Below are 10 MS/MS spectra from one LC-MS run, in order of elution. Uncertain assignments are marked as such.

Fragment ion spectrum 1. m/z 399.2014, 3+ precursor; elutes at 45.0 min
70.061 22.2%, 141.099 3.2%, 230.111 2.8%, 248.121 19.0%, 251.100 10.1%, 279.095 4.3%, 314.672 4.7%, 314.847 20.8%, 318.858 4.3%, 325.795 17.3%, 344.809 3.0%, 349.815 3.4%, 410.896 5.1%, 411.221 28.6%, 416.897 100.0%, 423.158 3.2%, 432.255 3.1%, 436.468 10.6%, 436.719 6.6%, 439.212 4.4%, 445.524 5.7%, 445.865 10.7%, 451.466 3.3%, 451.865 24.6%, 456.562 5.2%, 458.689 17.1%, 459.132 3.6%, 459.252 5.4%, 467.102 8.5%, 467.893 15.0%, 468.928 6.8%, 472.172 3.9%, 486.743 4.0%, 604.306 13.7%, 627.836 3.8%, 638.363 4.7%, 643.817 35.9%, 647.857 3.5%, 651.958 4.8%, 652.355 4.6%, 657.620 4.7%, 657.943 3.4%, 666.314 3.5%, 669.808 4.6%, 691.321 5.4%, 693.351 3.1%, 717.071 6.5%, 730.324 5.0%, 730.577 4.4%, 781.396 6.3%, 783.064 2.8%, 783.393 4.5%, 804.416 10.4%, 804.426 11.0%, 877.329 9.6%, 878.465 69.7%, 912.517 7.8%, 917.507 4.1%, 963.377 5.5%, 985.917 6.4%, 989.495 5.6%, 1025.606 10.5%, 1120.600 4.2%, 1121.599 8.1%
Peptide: DYLSLGDKER
Estimated confidence: 90%
Modified residues: none
Error: -4.8 ppm
Protein: Small ribosomal subunit protein eS4 (rps4e, A0A1N5VXM9)
Peaks accounted for: 251.100 a2, 279.095 b2, 432.255 y3, 459.252 y8(2+), 604.306 y5, 804.416 y7, 917.507 y8

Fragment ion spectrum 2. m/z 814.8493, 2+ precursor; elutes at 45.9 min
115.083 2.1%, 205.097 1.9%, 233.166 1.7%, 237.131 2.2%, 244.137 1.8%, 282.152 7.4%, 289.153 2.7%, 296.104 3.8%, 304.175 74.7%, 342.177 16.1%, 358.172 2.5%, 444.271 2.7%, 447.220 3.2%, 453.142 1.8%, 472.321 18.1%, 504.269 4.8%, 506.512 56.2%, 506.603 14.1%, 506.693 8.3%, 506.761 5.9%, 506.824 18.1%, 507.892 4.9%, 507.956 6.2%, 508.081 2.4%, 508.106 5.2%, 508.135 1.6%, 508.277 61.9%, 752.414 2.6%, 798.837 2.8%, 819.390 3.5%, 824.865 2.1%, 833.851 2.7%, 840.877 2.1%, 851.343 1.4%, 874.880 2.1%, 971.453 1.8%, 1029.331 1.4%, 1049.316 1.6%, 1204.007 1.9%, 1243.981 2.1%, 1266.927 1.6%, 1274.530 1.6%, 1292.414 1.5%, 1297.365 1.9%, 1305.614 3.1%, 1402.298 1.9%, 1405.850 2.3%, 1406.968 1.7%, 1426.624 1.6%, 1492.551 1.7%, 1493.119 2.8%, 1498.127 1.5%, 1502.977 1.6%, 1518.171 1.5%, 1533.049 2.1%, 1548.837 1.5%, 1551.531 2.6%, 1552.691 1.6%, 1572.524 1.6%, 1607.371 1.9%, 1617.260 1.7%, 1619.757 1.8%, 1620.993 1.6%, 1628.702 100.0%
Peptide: C[Carbamidomethyl]YEC[Carbamidomethyl]NSPDTEIIK
Estimated confidence: 60%
Peaks accounted for: 296.104 a2, 453.142 b3, 1305.614 y11, 1628.702 p

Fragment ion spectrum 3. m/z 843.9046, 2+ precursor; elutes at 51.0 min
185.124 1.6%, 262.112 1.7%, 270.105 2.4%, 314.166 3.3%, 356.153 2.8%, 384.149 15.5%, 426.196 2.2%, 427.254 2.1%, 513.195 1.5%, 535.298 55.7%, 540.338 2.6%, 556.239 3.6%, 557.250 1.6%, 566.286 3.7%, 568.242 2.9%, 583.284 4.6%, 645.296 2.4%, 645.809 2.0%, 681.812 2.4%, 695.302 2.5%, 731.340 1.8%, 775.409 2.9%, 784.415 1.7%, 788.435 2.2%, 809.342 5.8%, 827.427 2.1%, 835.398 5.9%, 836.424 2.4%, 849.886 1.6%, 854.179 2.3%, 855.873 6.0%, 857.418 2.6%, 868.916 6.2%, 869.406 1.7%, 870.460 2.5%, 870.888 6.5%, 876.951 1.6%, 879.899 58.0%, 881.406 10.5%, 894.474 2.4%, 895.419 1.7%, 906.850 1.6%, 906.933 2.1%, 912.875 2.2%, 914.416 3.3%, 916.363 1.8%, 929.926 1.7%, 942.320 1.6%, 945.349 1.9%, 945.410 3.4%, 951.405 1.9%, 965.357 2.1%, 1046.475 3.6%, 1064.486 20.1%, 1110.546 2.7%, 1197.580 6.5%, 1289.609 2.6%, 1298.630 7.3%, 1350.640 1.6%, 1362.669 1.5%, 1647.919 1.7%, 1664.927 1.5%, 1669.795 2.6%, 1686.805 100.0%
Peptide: SVAMTSSEYTENIVR
Estimated confidence: 90%
Modified residues: none
Error: +0.9 ppm
Protein: Glucosamine--fructose-6-phosphate aminotransferase (CSP5_1665, A0A1N5W748)
Peaks accounted for: 835.398 p-17(2+), 894.474 y7, 1110.546 y9, 1197.580 y10, 1298.630 y11, 1686.805 p

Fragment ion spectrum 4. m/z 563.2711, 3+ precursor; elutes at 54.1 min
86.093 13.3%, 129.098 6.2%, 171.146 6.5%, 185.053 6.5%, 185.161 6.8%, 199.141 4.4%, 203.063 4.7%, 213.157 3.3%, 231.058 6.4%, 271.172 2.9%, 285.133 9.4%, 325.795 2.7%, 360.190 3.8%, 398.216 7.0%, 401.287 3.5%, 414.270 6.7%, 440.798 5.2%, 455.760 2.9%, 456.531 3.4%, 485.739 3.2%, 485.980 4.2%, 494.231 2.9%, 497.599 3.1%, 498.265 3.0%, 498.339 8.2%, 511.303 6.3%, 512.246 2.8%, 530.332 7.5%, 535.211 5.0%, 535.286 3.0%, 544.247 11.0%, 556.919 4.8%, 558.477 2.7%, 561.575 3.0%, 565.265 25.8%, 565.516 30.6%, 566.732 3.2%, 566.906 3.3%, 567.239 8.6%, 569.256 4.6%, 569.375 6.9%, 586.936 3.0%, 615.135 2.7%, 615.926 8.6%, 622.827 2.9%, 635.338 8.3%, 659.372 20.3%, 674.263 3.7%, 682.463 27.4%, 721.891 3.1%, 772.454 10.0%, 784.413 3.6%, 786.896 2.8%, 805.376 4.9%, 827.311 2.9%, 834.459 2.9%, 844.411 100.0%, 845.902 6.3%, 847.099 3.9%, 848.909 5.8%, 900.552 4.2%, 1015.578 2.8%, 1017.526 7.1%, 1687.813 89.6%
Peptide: DDEGQQDKIEEILR
Estimated confidence: 90%
Modified residues: none
Error: -8.6 ppm
Protein: Elongation factor 1-beta (ef1b, A0A1N5SYU8)
Peaks accounted for: 203.063 a2, 231.058 b2, 401.287 y3, 530.332 y4, 659.372 y5, 772.454 y6, 786.896 y13(2+), 844.411 p(2+), 900.552 y7, 1015.578 y8, 1687.813 p

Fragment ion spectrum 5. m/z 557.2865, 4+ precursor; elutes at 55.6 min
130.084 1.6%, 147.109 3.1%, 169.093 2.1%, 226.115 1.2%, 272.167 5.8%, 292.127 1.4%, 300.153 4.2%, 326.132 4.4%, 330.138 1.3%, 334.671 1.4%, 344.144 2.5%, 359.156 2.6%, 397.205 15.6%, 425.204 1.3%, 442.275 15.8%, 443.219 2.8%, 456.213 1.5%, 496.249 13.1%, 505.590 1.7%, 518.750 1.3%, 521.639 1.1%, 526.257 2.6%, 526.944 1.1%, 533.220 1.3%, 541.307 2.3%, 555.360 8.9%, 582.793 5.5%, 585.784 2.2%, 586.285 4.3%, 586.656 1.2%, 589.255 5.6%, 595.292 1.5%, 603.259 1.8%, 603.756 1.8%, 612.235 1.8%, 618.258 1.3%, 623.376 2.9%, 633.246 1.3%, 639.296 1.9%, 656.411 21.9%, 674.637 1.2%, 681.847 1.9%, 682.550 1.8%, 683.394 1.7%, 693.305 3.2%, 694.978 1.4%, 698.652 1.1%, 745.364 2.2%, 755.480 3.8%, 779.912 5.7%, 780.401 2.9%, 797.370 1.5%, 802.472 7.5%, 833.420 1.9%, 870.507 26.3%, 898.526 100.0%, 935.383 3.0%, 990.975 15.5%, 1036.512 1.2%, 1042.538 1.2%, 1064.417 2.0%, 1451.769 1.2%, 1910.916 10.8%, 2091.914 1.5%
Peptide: SNQLPQPVVNIGMVGHVDHGK
Estimated confidence: 90%
Modified residues: none
Error: -9.3 ppm
Peaks accounted for: 130.084 y1-17, 147.109 y1, 330.138 b3, 425.204 b4-18, 443.219 b4, 456.213 y4, 518.750 y10(2+), 681.847 y13(2+), 779.912 y15(2+), 1036.512 y10

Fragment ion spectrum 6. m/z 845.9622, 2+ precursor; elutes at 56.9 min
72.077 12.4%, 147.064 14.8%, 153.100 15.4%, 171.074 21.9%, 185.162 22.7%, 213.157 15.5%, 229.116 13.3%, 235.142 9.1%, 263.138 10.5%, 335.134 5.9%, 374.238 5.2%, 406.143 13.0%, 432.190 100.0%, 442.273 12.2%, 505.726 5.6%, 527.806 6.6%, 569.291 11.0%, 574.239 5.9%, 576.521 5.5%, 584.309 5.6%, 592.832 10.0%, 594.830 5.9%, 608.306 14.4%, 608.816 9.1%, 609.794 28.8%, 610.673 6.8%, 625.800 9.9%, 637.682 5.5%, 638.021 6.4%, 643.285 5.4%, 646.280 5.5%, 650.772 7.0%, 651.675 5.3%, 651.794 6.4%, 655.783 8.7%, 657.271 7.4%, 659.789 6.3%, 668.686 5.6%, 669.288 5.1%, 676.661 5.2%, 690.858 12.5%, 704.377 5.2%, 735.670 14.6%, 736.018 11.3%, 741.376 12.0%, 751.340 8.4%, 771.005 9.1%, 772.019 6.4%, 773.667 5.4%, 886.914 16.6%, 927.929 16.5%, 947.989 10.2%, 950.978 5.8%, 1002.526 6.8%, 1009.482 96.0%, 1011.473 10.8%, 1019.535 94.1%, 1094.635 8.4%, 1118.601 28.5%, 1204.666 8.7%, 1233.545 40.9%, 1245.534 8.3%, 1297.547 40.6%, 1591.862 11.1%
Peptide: VLVEIKPNYTIMDR
Estimated confidence: 90%
Modified residues: none
Error: -1.5 ppm
Peaks accounted for: 185.162 a2, 213.157 b2, 569.291 y9(2+), 1009.482 y8, 1591.862 y13

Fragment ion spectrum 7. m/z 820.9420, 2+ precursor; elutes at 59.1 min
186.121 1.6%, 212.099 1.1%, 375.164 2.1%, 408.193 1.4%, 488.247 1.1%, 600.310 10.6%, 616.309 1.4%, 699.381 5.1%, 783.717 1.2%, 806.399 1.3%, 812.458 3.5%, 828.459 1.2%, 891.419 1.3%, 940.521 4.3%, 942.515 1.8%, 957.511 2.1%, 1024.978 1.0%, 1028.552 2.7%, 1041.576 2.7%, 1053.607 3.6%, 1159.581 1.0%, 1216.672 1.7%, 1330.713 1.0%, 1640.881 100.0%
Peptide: NVPNYLQIVPAEQR
Estimated confidence: 99%
Modified residues: none
Error: +0.8 ppm
Peaks accounted for: 186.121 a2, 375.164 PNY internal, 408.193 b4-17, 600.310 y5, 616.309 PNYLQ internal, 699.381 y6, 812.458 y7, 940.521 y8, 942.515 b8, 1041.576 b9, 1053.607 y9, 1216.672 y10, 1330.713 y11, 1640.881 p

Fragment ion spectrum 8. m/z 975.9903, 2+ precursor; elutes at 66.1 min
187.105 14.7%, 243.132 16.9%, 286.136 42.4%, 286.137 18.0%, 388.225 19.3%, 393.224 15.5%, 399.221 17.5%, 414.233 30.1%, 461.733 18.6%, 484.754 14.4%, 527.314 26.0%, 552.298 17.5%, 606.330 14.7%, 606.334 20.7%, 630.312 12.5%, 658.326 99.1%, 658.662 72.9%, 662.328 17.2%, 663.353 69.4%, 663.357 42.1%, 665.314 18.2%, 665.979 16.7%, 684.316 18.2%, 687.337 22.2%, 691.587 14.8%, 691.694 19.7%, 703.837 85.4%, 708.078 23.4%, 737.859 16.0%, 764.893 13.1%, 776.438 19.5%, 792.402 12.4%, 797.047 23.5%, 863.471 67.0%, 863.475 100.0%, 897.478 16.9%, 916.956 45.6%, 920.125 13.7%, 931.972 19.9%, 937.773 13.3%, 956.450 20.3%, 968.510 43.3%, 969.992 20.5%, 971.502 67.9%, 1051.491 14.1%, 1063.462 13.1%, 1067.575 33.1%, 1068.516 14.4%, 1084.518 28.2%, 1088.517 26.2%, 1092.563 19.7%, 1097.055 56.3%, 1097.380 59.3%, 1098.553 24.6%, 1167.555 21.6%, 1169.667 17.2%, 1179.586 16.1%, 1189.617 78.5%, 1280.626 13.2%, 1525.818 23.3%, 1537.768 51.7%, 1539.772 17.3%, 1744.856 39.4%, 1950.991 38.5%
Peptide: EVSESSENLISLGGGVFAR
Estimated confidence: 90%
Modified residues: none
Error: -1.7 ppm
Protein: Prefoldin subunit alpha (pfdA, A0A1N5T4A8)
Peaks accounted for: 393.224 y3, 606.334 y6, 663.357 y7, 776.438 y8, 863.475 y9, 1088.517 b10

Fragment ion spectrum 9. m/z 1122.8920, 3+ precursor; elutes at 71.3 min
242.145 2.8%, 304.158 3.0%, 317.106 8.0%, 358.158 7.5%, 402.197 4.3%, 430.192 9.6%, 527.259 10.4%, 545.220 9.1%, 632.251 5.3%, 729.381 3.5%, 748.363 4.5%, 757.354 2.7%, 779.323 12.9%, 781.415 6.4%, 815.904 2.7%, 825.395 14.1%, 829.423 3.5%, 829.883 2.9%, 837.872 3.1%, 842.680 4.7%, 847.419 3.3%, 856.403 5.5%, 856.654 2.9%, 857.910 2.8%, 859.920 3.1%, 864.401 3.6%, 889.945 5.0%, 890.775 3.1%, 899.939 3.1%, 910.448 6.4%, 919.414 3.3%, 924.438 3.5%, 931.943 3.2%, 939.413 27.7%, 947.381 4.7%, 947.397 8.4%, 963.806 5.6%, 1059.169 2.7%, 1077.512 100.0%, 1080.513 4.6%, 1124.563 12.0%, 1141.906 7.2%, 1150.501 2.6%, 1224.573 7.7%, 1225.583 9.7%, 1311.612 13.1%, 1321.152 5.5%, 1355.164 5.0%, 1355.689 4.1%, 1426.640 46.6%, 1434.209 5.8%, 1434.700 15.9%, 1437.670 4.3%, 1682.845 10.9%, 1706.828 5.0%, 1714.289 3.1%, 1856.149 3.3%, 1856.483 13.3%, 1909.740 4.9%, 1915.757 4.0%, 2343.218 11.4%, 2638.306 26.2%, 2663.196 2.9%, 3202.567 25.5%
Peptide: GLESISAAPSLGGVESLATLPIDTSHGSVSQDDR
Estimated confidence: 60%
Peaks accounted for: 729.381 b8, 757.354 y14(2+), 864.401 y16(2+), 899.939 y17(2+), 1355.164 y27(2+), 1434.209 y29(2+), 1434.700 y29(2+) M+1, 2638.306 y26

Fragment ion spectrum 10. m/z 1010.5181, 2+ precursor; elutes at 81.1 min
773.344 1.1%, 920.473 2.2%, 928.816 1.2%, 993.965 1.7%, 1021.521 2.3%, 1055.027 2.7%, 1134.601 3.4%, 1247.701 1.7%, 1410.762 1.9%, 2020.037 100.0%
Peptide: LGEFYYIITPSDVFLDK
Estimated confidence: 90%
Modified residues: none
Error: -1.2 ppm
Protein: Predicted cell division protein SepF homolog (CPM_0304, A0A1N5SS54)
Peaks accounted for: 773.344 b6, 920.473 y8, 1021.521 y9, 1134.601 y10, 1247.701 y11, 1410.762 y12, 2020.037 p

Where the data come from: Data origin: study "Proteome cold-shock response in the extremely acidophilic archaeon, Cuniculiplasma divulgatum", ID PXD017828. The origin of the sample is Cuniculiplasma divulgatum. The study asks how the acidophilic archaeon Cuniculiplasma divulgatum responds to a short cold shock. Triplicate exponential cultures grown at 37 °C were split; one half was placed at 0 °C for 3 h while the other half stayed at 37 °C, and intracellular proteomes were compared by label-free quantification. Recorded for this sample: strain: S5 (JCM 30642T); material: cells; medium: modified DSMZ medium 88. The protease used was trypsin.